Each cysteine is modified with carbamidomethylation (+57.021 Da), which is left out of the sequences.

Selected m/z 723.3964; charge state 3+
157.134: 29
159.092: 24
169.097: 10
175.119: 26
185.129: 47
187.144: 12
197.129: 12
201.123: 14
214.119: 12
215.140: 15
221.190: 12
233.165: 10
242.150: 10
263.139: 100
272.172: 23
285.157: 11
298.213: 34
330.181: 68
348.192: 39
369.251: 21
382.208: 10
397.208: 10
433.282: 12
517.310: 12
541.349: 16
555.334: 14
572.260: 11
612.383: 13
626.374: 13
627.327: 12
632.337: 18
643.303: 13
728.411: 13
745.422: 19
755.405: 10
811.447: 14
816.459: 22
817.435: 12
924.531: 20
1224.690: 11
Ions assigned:
m/z 157.13: a2
m/z 159.09: immonium W
m/z 185.13: b2
m/z 214.12: internal AAA
m/z 242.15: internal AVA
m/z 285.16: internal AAAA
m/z 298.21: b3
m/z 369.25: b4
m/z 555.33: b5
m/z 811.45: b8
m/z 924.53: b9
Rank 1: ALLAWAGQLLTAVAGDSVAAAAAG (prob. 0.90)
Modified residues: none
Elemental formula: C97H158N26O30
Cleavages seen: 6 of 23
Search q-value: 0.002
Protein's organism: Frankia alni
Order not shown by the fragments: A1-L2, A6-Q8, L10-G24

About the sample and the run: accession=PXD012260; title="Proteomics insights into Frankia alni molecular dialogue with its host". Organism(s): Frankia alni ACN14a. Proteins briefly run into SDS-PAGE, excised as a single band, trypsin-digested; peptides analysed by nanoLC-MS/MS on a Q Exactive HF. Experimental condition: strain: ACN14a. The peptides come from proteins digested with trypsin.